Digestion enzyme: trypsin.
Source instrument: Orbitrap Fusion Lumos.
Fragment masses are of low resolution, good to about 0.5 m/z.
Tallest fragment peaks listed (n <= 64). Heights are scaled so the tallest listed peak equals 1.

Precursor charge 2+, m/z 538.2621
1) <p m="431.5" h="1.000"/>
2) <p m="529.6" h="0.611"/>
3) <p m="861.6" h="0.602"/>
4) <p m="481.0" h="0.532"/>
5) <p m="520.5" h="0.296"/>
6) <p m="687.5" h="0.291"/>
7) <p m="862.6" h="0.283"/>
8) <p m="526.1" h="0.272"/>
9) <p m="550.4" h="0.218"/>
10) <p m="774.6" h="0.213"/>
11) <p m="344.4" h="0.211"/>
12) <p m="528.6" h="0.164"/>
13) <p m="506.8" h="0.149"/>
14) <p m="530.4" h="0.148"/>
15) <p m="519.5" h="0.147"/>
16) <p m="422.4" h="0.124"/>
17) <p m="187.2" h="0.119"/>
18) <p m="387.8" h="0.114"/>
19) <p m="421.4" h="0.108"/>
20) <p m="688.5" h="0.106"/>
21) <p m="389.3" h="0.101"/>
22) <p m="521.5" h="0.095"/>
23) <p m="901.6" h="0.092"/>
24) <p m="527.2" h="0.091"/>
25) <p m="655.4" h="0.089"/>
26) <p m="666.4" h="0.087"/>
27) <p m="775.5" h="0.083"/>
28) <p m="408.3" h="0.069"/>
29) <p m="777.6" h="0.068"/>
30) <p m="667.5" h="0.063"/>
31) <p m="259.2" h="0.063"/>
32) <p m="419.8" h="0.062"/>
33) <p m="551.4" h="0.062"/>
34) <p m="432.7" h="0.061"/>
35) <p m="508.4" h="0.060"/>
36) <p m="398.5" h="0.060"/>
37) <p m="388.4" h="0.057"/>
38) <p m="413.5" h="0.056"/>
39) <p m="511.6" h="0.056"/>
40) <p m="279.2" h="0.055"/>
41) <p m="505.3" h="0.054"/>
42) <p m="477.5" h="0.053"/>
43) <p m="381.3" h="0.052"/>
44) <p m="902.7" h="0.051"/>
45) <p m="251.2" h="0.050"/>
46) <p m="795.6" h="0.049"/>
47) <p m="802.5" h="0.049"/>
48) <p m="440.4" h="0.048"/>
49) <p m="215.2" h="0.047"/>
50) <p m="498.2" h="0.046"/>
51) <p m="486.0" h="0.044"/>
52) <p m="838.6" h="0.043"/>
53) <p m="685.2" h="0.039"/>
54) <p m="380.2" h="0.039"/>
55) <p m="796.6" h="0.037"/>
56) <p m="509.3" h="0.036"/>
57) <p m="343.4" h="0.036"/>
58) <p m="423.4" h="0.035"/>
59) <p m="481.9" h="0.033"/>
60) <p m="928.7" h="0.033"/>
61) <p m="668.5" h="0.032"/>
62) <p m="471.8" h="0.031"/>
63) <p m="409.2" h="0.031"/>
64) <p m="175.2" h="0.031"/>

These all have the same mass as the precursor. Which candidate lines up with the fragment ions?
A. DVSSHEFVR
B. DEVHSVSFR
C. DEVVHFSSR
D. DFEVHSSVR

A
The b and y ion matches total 16 for A, 7 for B, 4 for C and 4 for D.

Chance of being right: 99%
Fragment assignments: 175.2 (y1+) | 187.2 (a2+) | 215.2 (b2+) | 344.4 (y5++) | 387.8 (y6++) | 389.3 (b4+) | 421.4 (y3+) | 422.4 (y7-H2O++) | 431.5 (y7++) | 481.0 (y8++) | 508.4 (b5-H2O+) | 529.6 (precursor-H2O++) | 550.4 (y4+) | 551.4 (y4+ isotope) | 655.4 (b6+) | 687.5 (y5+) | 688.5 (y5+ isotope) | 774.6 (y6+) | 775.5 (y6+ isotope) | 802.5 (b7+) | 861.6 (y7+) | 862.6 (y7+ isotope) | 901.6 (b8+) | 902.7 (b8+ isotope)